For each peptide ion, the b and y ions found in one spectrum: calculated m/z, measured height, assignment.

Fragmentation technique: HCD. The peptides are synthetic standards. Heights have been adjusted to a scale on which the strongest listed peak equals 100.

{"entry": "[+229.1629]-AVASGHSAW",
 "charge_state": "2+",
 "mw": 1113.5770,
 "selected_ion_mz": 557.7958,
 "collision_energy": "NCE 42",
 "mz": [205.097, 276.134, 301.207, 376.716, 400.276, 420.232, 455.751, 471.313, 558.345, 615.366, 752.425],
 "i": [9, 2, 11, 13, 17, 10, 1, 16, 31, 100, 2],
 "label": ["y1", "y2", "b1", "b6++", "b2", "b7++", "b8++", "b3", "b4", "b5", "b6"]}

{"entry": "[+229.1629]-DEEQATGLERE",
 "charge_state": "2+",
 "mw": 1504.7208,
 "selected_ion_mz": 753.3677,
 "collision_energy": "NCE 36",
 "mz": [148.060, 304.162, 345.197, 433.204, 474.240, 546.288, 603.282, 679.841, 704.357, 731.341, 775.394, 802.378, 903.453, 960.447, 1032.496, 1073.531, 1161.538, 1202.574],
 "i": [14, 79, 100, 9, 54, 5, 68, 86, 21, 89, 25, 39, 48, 41, 25, 20, 32, 14],
 "label": ["y1", "y2", "b1", "y3", "b2", "y4", "b3", "b10++", "y6", "b4", "y7", "b5", "y8", "b7", "y9", "b8", "y10", "b9"]}

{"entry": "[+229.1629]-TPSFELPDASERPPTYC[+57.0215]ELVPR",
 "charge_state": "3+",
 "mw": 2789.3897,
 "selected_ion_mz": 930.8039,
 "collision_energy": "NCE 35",
 "mz": [175.119, 272.172, 331.218, 371.240, 484.324, 515.303, 567.784, 613.367, 616.311, 662.371, 694.361, 758.882, 773.397, 780.399, 791.414, 802.398, 828.925, 837.917, 895.431, 904.498, 936.461, 943.957, 1000.499, 1009.507, 1037.508, 1065.020, 1089.522, 1116.578, 1134.561, 1138.554, 1154.044, 1182.070, 1210.586, 1230.597, 1231.614, 1260.120, 1308.646],
 "i": [18, 29, 62, 5, 21, 9, 2, 3, 17, 13, 15, 2, 5, 8, 50, 3, 4, 85, 3, 31, 6, 22, 17, 3, 5, 4, 3, 23, 15, 4, 14, 7, 9, 58, 100, 4, 6],
 "label": ["y1", "y2", "b1", "y3", "y4", "b3", "y9++", "y5", "y10++", "b4", "y11++", "y12++", "y6", "b12++", "b5", "y13++", "b13++", "y14++", "y15++", "b6", "y7", "y16++", "y17++", "b16++", "y8", "y18++", "b17++", "b8", "y9", "y19++", "b18++", "y20++", "b19++", "y21++", "y10", "b20++", "b21++"]}